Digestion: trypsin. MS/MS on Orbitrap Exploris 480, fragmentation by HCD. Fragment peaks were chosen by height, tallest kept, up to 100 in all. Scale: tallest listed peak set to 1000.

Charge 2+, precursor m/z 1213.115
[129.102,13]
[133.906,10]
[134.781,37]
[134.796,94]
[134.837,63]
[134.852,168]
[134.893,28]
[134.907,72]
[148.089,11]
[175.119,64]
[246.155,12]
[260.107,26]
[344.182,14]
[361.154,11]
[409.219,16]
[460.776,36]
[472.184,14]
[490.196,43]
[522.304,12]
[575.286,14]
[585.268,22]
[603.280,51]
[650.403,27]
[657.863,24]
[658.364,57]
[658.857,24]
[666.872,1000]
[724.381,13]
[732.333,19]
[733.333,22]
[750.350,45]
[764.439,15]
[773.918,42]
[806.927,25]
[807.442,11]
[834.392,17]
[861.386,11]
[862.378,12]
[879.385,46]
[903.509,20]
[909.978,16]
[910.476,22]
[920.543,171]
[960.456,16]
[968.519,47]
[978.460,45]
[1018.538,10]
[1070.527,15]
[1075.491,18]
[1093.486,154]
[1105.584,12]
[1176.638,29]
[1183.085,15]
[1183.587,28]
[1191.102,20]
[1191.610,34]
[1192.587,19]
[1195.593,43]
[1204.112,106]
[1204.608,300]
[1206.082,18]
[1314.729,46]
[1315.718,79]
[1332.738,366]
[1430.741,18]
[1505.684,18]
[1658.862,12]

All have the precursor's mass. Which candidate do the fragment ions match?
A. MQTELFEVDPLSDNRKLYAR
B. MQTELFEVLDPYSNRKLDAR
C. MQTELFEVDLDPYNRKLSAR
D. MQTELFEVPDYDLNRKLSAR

A

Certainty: 99%
Fragment annotation:
m/z 175.119: y1
m/z 246.155: y2
m/z 260.107: b2
m/z 344.182: int(TEL)
m/z 361.154: b3
m/z 409.219: y3
m/z 472.184: b4-H2O
m/z 490.196: b4
m/z 522.304: y4
m/z 575.286: a5
m/z 585.268: b5-H2O
m/z 603.280: b5
m/z 650.403: y5
m/z 657.863: y11-H2O++
m/z 658.364: y11-NH3++
m/z 666.872: y11++
m/z 724.381: y12++
m/z 732.333: b6-H2O
m/z 750.350: b6
m/z 773.918: y13++
m/z 861.386: b7-H2O
m/z 879.385: b7
m/z 903.509: y7-NH3
m/z 920.543: y7
m/z 960.456: b8-H2O
m/z 968.519: y16++
m/z 978.460: b8
m/z 1018.538: y8-NH3
m/z 1093.486: b9
m/z 1105.584: y9-NH3
m/z 1204.112: p-H2O++
m/z 1204.608: p-NH3++
m/z 1314.729: y11-H2O
m/z 1315.718: y11-NH3
m/z 1332.738: y11
m/z 1430.741: y12-NH3
m/z 1505.684: b13
m/z 1658.862: y14-NH3